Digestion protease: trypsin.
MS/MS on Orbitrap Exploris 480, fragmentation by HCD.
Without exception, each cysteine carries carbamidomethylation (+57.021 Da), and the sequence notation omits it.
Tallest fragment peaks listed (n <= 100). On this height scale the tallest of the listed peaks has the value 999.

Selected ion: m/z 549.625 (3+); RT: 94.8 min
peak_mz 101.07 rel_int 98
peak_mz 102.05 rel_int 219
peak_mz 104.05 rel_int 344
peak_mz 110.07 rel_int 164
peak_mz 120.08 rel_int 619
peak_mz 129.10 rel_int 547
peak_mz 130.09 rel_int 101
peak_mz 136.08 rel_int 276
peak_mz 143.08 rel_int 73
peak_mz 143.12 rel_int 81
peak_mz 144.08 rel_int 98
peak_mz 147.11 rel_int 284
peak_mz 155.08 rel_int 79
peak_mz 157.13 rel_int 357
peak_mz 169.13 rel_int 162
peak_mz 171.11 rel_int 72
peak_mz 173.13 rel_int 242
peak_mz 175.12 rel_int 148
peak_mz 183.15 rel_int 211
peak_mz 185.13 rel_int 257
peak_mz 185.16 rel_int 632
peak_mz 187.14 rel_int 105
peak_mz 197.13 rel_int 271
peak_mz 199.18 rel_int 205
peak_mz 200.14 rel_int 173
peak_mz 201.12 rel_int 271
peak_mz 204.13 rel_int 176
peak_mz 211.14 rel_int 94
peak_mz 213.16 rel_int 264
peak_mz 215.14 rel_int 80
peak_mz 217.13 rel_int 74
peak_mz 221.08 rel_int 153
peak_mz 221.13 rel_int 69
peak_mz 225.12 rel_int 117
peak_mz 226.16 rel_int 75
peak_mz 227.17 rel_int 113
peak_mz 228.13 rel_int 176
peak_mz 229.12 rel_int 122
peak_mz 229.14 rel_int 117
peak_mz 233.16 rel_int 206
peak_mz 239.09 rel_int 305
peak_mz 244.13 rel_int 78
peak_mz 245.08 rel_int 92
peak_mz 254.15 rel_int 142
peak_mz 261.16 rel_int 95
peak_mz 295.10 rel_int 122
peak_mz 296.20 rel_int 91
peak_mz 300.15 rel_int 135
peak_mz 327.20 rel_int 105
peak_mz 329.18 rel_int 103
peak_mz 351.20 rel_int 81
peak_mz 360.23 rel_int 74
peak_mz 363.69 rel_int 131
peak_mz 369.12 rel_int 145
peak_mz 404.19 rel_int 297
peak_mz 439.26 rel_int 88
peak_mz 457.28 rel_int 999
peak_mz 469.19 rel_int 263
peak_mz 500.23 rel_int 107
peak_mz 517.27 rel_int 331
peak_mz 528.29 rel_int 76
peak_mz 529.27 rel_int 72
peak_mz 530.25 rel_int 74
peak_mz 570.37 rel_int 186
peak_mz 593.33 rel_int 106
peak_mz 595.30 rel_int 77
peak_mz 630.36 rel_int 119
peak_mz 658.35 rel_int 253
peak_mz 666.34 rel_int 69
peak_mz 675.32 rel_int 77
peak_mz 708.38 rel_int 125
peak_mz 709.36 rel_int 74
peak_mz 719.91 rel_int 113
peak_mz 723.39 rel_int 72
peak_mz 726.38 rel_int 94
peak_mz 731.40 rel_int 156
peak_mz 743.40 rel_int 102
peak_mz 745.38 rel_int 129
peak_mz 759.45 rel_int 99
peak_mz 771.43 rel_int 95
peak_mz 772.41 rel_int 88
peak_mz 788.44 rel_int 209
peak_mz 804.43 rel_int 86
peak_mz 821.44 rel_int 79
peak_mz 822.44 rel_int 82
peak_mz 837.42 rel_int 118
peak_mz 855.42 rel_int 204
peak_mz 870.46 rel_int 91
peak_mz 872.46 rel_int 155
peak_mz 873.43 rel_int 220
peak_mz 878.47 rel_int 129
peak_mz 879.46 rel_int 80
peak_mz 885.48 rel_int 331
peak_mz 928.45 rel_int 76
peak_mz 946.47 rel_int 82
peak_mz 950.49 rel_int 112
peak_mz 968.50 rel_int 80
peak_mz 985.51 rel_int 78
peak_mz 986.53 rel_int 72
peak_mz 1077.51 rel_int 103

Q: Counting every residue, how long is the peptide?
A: Residue count: 16.

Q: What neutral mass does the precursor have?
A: Applying (m/z − 1.00728) × 3 yields 1645.853 Da.

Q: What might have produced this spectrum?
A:
1. M[Oxidation]GNLKDLASMIPGVGK (very strong)

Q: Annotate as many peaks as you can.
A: 457.28 y5, 129.10 y1-H2O, 104.05 imm(M), 147.11 y1, 788.44 y8, 570.37 y6, 204.13 y2, 229.14 y5^2, 1077.51 b10, 130.09 y1-NH3, 946.47 b9, 351.20 y7^2, 675.32 b6, 928.45 b9-H2O, 530.25 b10-H2O^2, 360.23 y4

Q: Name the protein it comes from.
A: Signal recognition particle protein (ffh, A0A139KM24, Bacteroides intestinalis), residues 342 to 357 (other genes whose proteins hold it: 1).

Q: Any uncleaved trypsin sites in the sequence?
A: 1 (after K5).

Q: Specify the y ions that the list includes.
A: y1, y2, y4, y5, y6, y7 and y8.